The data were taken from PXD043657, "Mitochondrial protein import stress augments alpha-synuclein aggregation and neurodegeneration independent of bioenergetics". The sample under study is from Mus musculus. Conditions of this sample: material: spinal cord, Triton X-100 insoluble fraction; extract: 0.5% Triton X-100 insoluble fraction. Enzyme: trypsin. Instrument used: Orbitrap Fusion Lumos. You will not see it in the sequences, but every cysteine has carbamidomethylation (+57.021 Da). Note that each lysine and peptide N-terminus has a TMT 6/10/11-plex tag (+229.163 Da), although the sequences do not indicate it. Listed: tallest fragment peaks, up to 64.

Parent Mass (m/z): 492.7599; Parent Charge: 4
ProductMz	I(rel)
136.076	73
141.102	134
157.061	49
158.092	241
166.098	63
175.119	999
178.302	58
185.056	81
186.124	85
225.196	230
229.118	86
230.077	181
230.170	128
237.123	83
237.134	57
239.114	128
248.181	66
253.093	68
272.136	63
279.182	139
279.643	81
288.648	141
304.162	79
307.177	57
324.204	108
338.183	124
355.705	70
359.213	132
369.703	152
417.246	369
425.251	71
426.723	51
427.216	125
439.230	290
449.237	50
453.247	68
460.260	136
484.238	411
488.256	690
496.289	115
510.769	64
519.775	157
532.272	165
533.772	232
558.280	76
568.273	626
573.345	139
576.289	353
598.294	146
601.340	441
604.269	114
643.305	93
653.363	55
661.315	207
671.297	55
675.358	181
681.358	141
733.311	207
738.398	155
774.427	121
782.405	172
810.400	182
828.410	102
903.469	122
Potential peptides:
1. EEIHNNVEVVHTYR | 0.99
Chemical formula: C83[13C]4H135N24[15N]O27
Theoretical neutral mass: 1967.0064 Da
Precursor error: +2.1 ppm
Share of listed intensity explained: 48%
From protein: Protein NDRG1 (Ndrg1, Q62433)
Residues: 199-212
Residues the ladder does not order: N6-V7
Assigned peaks: 175.119 -> y1+; 488.256 -> b2+; 601.340 -> b3+; 576.289 -> y4+; 439.230 -> y3+; 158.092 -> y1-NH3+; 675.358 -> y5+; 738.398 -> b4+; 369.703 -> b4++; 288.648 -> y4++; 573.345 -> a3+; 460.260 -> a2+; 359.213 -> b1+; 239.114 -> internal-HT; 230.170 -> intact tag; 338.183 -> y2+; 903.469 -> y7+; 774.427 -> y6+; 229.118 -> internal-VE; 279.643 -> y4-H2O++; 558.280 -> y4-H2O+; 136.076 -> immonium Y; 237.134 -> internal-VH; 426.723 -> b5++